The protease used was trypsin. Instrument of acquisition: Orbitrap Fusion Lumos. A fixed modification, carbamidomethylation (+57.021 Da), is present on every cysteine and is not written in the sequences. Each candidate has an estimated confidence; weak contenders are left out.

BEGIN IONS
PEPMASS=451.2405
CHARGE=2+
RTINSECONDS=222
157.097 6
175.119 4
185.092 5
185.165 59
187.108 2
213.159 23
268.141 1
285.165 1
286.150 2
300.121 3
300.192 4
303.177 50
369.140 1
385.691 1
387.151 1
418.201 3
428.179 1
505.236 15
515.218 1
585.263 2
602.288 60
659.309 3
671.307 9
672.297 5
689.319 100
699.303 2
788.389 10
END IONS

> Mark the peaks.
internal-SP-CO (157.097), y1 (175.119), internal-SP (185.092), a2 (185.165), internal-VS (187.108), b2 (213.159), y2-H2O (285.165), y2-NH3 (286.150), internal-PSD (300.121), b3 (300.192), y2 (303.177), y7-H2O(2+) (385.691), internal-SPSD (387.151), y3 (418.201), internal-PSDQ (428.179), y4 (505.236), y5-NH3 (585.263), y5 (602.288), y6-H2O (671.307), y6-NH3 (672.297), y6 (689.319), y7 (788.389)

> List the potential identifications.
  LVSPSDQR: 99%